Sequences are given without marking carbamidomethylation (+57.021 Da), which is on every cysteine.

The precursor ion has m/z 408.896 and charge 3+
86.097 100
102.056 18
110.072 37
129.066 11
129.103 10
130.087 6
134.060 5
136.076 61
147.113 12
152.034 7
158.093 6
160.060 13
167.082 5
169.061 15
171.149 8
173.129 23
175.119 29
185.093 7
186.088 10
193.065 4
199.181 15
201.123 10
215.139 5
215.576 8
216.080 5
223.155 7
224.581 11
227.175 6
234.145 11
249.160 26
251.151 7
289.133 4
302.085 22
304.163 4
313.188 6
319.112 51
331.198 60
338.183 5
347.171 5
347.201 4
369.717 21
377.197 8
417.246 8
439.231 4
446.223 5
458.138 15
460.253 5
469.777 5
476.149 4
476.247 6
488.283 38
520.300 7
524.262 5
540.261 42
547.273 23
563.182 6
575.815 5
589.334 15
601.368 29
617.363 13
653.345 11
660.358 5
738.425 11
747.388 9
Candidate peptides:
  GQTSLHIAIER (prob. 99%)
Molecular formula: C52H89N17O17 | Calculated monoisotopic mass: 1223.6622 Da | Share of listed intensity explained: 37% | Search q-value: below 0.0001 | Source protein: Transient receptor potential cation channel subfamily V member 4 (Trpv4, Q9EPK8) | Organism: Mus musculus | Order not shown by the fragments: G1-Q2, S4-L5
Peak identities:
- 175.119: y1 +R
- 304.163: y2 +E
- 417.246: y3 +I
- 488.283: y4 +A
- 601.368: y5 +I
- 738.425: y6 +H
- 369.717: y6(2+)
- 469.777: y8(2+) +SL
- 520.300: y9(2+) +T
- 347.201: y9(3+)
- 186.088: b2 +GQ
- 575.815: y10-NH3(2+)
- 169.061: b2-NH3
- 158.093: a2
- 338.183: internal-SLH
- 439.231: internal-TSLH
- 86.097: immonium L/I
- 102.056: immonium E
- 110.072: immonium H

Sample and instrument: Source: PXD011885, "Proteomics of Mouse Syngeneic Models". The sample analysed here came from Mus musculus. Recorded for this sample: strain: RENCA; tumor type: renal cancer; extract: membrane-enriched fraction. The sample was digested using trypsin. Which instrument and fragmentation? Q Exactive and HCD.